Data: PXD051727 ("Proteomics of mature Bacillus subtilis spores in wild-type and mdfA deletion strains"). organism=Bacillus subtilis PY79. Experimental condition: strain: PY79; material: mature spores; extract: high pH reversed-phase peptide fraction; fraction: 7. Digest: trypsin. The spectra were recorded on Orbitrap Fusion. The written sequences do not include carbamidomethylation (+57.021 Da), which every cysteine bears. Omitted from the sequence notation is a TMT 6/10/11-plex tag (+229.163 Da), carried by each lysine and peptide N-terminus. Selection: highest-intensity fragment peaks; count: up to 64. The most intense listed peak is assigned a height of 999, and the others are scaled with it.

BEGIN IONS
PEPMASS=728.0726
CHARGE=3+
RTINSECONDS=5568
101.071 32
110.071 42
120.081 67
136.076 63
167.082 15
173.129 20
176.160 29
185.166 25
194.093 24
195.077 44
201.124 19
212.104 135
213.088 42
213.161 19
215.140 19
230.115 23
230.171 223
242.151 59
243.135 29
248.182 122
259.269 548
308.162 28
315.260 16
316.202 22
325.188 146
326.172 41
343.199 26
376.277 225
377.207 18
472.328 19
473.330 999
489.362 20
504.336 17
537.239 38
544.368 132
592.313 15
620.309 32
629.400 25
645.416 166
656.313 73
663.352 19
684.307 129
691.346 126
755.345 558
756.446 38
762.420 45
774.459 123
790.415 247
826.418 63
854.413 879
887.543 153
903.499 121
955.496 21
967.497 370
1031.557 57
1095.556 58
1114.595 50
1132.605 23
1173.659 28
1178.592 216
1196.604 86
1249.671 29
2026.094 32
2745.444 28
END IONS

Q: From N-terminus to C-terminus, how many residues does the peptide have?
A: A total of 15 residues.

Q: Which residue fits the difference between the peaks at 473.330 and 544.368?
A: A difference of 71.038 is observed; it matches alanine (A), residue mass 71.037.

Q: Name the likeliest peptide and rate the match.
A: M[Oxidation]CFAVLQTVIETAPK
How sure: secure, 99%

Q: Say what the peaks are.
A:
y1: 376.277
y2: 473.330
y3: 544.368
y4: 645.416
y5: 774.459
y6: 887.543
b1: 377.207
b2: 537.239
b3: 684.307
b4: 755.345
b5: 854.413
b6: 967.497
b7: 1095.556
b8: 1196.604
y5-H2O: 756.446
b3-CH4SO: 620.309
b4-CH4SO: 691.346
b5-CH4SO: 790.415
b6-CH4SO: 903.499
b7-CH4SO: 1031.557
b8-CH4SO: 1132.605
b8-H2O: 1178.592
a3: 656.313
a5: 826.418
internal-TV-CO: 173.129
internal-VL-CO: 185.166
internal-TV: 201.124
internal-QT-H2O: 212.104
internal-VL: 213.161
internal-IE-CO: 215.140
internal-QT: 230.115
internal-LQ: 242.151
internal-IE: 243.135
internal-LQT-H2O: 325.188
internal-LQT: 343.199
imm Q: 101.071
imm F: 120.081
whole tag: 230.171

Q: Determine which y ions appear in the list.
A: y1, y2, y3, y4, y5 and y6.